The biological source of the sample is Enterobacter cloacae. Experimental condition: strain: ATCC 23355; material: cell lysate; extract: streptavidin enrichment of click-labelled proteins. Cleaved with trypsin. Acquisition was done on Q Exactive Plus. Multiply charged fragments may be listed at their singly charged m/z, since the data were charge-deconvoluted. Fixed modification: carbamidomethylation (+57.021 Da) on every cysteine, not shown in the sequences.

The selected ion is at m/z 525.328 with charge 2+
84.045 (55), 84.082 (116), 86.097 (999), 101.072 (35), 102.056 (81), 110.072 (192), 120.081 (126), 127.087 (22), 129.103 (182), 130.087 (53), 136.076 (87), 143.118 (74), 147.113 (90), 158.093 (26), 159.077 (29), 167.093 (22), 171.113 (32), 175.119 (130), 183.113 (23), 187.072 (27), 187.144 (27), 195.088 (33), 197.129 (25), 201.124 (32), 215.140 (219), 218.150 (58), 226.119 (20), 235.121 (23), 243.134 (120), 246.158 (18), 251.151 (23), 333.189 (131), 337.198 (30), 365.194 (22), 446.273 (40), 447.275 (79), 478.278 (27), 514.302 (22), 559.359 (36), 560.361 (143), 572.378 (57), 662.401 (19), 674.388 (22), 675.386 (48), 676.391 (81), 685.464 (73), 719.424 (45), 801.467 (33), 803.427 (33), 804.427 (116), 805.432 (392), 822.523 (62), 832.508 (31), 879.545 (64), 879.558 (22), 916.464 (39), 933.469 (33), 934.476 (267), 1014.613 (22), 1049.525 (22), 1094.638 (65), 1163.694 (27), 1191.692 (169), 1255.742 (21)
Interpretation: GLGHLALGLAK
Conf.: 0.99
PTMs: none | Formula: C48H84N14O12 | Explained intensity: 43% | Bonds covered: 8 of 10 | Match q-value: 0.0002 | Order not fixed by the main ion series: G1-L2, A6-L7
Fragment assignments:
immonium L/I	86.10
immonium H	110.07
y1-H2O	129.10
immonium K-NH3	84.08
y1	147.11
a2	143.12
y7	685.46
y9	879.55
y8	822.52
y2	218.15
y6	572.38
y1-NH3	130.09
b8	719.42
b2	171.11
y2-NH3	201.12
b9	832.51
a4	337.20
b5	478.28
b4	365.19
b7	662.40